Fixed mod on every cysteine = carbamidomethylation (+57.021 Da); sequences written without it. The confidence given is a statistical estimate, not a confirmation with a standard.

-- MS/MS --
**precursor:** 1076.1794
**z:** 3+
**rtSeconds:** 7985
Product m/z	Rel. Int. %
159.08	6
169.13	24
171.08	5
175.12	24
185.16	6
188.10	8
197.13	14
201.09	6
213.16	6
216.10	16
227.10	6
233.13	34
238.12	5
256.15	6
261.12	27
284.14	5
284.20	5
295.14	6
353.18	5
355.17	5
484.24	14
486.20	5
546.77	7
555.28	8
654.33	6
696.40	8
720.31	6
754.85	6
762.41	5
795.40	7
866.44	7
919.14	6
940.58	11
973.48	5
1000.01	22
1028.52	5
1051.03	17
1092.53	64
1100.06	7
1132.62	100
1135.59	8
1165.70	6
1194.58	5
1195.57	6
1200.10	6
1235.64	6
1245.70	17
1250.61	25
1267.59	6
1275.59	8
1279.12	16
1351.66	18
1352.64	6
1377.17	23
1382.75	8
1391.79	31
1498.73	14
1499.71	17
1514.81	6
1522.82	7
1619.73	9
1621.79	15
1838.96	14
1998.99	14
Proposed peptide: LVAEGGAEGFGEASPWAVFTGTPEASYAALDR
Assignment confidence: probable
Next best: -
Chemical formula: C145H212N36O48
Bond coverage: 10 of 31
Protein match: Muconate cycloisomerase I (catB, Q5LM96)
Protein positions: 43-74
Precursor neutral mass: 3225.516 Da
Residues the ladder does not order: L1-V2, E4-S14, P15-V18, G21-T22, P23-E24, S26-D31
Assigned peaks:
y1+ +R: 175.12
y7+: 795.40
y8+ +A: 866.44
y10+ +PE: 1092.53
y10++: 546.77
y12+ +GT: 1250.61
y13+ +T: 1351.66
y14+ +F: 1498.73
b2+ +LV: 213.16
b3+ +A: 284.20
b14+: 1275.59
a2+: 185.16

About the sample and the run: The study's record names Alteromonas macleodii and Ruegeria pomeroyi DSS-3. Sample conditions: strain: DSS-3; material: cells; medium: acetate. Proteolysis: trypsin. Data acquired on Orbitrap Fusion.